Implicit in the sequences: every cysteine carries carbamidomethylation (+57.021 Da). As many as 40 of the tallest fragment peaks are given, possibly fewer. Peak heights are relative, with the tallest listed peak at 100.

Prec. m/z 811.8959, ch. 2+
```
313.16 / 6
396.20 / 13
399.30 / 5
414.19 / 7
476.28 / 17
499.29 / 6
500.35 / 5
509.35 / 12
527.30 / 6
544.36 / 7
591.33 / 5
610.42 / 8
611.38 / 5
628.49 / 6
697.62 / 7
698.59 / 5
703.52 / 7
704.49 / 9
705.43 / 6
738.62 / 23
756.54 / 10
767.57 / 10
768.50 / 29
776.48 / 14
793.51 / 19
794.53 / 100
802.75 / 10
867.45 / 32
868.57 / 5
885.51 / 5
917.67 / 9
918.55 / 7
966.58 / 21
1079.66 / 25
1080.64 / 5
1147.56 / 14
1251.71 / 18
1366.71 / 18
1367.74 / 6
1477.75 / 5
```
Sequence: KQDGDLVEFDAMVR 99%
Modified residues: none; Monoisotopic mass: 1621.7770 Da; Matched intensity: 43%; Bonds covered: 8 of 13; From protein: Aconitate hydratase A (acnA, P63433); Position in protein: 862-875; Precursor neutral mass: 1621.777 Da; Order taken from the database: K1-Q2, G4-D5, A11-R14
Explained peaks: {"y7": 867.45, "y9": 1079.66, "y6 or b7-H2O": 738.62, "y8": 966.58, "y12": 1366.71, "y11": 1251.71, "y4": 476.28, "b10": 1147.56, "b7": 756.54, "precursor-H2O++": 802.75, "b5": 544.36, "b5-NH3": 527.30, "y12 13C": 1367.74, "y9 13C": 1080.64, "y13-NH3": 1477.75, "y5": 591.33, "b8": 885.51}

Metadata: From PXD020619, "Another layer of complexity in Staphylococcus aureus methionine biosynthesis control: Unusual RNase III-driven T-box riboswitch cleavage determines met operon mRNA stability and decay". The sample is from Staphylococcus aureus subsp. aureus str. Newman. Recorded for this sample: strain: Newman; material: cells; medium: chemically defined medium without methionine; treatment: methionine addition after methionine deprivation; dose: 10 mM methionine. enzyme=trypsin. Fragment m/z values are accurate only to about 0.5.